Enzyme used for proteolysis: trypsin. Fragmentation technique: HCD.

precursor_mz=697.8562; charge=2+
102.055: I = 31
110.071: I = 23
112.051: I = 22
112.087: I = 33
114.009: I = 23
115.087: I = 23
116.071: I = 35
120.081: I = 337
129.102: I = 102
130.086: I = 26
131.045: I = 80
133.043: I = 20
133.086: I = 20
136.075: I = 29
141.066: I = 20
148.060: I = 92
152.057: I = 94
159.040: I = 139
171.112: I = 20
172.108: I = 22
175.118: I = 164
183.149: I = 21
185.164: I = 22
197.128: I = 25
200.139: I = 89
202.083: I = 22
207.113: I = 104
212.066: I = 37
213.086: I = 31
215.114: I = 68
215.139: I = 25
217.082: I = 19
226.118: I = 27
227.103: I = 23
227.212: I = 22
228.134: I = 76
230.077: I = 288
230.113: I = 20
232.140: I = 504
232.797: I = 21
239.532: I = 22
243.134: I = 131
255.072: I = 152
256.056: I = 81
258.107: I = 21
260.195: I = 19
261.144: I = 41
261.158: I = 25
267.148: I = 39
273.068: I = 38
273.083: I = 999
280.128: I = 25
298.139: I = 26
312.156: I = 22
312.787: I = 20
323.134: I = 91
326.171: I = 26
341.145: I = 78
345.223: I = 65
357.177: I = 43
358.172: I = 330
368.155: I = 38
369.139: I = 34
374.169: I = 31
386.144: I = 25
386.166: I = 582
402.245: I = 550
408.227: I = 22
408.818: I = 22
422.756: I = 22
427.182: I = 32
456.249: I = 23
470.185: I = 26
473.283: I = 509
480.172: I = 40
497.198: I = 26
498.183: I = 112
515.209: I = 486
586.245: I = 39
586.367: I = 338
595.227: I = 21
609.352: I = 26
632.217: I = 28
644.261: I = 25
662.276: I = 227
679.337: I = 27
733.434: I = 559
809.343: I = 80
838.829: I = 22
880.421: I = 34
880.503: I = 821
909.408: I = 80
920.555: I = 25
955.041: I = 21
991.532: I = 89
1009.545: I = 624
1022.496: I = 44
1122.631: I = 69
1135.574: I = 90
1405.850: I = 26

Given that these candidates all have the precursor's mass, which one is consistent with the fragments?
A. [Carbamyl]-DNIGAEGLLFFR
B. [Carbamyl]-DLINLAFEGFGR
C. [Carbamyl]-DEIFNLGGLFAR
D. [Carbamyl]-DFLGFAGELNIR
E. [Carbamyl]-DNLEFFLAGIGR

Select E ([Carbamyl]-DNLEFFLAGIGR). The matched b and y ions number 6 for A, 3 for B, 4 for C, 3 for D and 16 for E.

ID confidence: 0.99
Explained peaks: 273.083 (b2), 880.503 (y8), 1009.545 (y9), 386.166 (b3), 733.434 (y7), 402.245 (y4), 473.283 (y5), 232.140 (y2), 515.209 (b4), 586.367 (y6), 120.081 (imm F), 358.172 (a3), 662.276 (b5), 175.118 (y1), 255.072 (b2-18), 159.040 (b1), 243.134 (internal-LE), 498.183 (b4-17), 991.532 (y9-18), 200.139 (internal-NL-28), 256.056 (b2-17), 809.343 (b6), 131.045 (a1), 228.134 (internal-NL), 1122.631 (y10), 215.114 (y2-17), 345.223 (y3), 357.177 (internal-NLE), 368.155 (b3-18), 369.139 (b3-17), 112.087 (imm R-17), 102.055 (imm E), 497.198 (b4-18), 644.261 (b5-18), 261.158 (internal-FL), 215.139 (internal-LE-28), 408.227 (internal-FFL), 171.112 (internal-GI)